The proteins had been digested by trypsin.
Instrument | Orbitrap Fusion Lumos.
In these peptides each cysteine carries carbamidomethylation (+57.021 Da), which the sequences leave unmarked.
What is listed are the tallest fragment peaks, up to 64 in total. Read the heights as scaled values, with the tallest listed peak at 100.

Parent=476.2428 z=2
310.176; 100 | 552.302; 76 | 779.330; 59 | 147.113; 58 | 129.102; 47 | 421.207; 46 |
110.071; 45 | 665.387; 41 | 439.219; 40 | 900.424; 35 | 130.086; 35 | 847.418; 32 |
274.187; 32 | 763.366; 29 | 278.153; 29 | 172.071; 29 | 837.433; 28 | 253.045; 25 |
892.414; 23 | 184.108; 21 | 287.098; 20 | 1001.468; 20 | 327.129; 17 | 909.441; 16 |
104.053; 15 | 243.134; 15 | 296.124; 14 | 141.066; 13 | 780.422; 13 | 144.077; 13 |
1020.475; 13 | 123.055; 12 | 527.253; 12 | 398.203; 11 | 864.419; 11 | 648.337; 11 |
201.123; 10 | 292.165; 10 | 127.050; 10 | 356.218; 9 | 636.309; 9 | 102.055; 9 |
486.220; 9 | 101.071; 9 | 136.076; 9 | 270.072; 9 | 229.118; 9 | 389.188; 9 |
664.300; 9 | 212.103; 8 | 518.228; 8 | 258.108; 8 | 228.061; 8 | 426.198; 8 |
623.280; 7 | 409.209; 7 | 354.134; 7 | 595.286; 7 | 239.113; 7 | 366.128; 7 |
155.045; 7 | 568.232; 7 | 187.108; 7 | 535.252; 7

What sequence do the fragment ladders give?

A neutral mass of 950.471 Da follows from the precursor at m/z 476.2428 with charge 2+.

Reading the y ions from the C-terminus, with water plus a proton (19.018) as the start:
y1 147.113: +128.095 = K
y2 310.176: +163.063 = Y
y3 439.219: +129.043 = E
y4 552.302: +113.083 = L/I
y5 665.387: +113.085 = L/I
y7 837.433: +172.046 = tentatively D + G, order unknown
MH+ minus the last y ion: 114.05 = N

b ladder, read from the N-terminal end, beginning with a proton (1.007):
b2 172.071: +171.064 = tentatively G + N, order unknown
b3 287.098: +115.027 = D

b 172.071 plus y 837.433 differs from the neutral mass plus two protons by 57.02 = G

Sequence matched: NGDILEYK (theoretical mass 950.471 Da). The masses do not tell L from I, so that choice is not read from the ladders.

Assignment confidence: high
Identified fragments: [(102.055, "Imm-E"), (129.102, "y1-18"), (130.086, "y1-17"), (136.076, "Imm-Y"), (144.077, "a2"), (147.113, "y1"), (155.045, "b2-17"), (172.071, "b2"), (201.123, "int(DI-28)"), (229.118, "int(DI)"), (243.134, "int(LE)"), (270.072, "b3-17"), (287.098, "b3"), (292.165, "y2-18"), (310.176, "y2"), (356.218, "int(ILE)"), (421.207, "y3-18"), (439.219, "y3"), (552.302, "y4"), (665.387, "y5"), (837.433, "y7")]